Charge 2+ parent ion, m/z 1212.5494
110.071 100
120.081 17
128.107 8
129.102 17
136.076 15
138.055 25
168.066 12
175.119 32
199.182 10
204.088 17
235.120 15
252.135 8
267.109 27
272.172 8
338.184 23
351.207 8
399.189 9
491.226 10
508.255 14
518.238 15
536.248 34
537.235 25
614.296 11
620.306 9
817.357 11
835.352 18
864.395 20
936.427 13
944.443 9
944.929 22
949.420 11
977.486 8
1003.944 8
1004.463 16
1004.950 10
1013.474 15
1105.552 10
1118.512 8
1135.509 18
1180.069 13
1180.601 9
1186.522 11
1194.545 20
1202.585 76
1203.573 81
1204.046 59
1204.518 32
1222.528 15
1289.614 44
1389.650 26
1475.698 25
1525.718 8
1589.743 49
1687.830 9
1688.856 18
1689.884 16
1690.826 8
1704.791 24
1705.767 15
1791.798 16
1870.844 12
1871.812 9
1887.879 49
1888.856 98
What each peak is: H immonium = 110.071, y(9) = 1202.585, prec-NH3(2+) = 1204.046, y(15) = 1887.879, y(12) = 1589.743, y(10) = 1289.614, y(1) = 175.119, b(10)-H2O = 1204.518, int. EH = 267.109, b(4) = 537.235, y(11) = 1475.698, y(2) = 338.184, y(6) = 864.395, b(9) = 1135.509, a(1) = 129.102, F immonium = 120.081, y(16)-NH3(2+) = 1004.463, b(10) = 1222.528, int. HP = 235.120, Y immonium = 136.076, y(15)-NH3 = 1870.844, y(4) = 614.296, b(8) = 949.420, b(7)-H2O = 817.357, y(8) = 1105.552, y(15)(2+) = 944.443, y(7) = 977.486
Best hit: (carb)-LNEHPSNNWSPQLSYFEYR
Certainty: 75%
Observed mass: 2423.084 Da

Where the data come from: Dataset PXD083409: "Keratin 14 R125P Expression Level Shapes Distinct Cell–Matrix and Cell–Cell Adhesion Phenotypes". Taxonomy: Homo sapiens. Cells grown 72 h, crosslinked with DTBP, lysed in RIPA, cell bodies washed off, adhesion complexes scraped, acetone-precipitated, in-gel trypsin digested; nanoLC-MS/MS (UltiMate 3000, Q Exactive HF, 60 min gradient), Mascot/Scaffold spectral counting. Recorded for this sample: material: integrin adhesion complexes from keratinocytes; time: 72 h culture; extract: DTBP-crosslinked integrin adhesion complex isolation, in-gel trypsin digestion. Digest: trypsin. Measured on Q Exactive HF.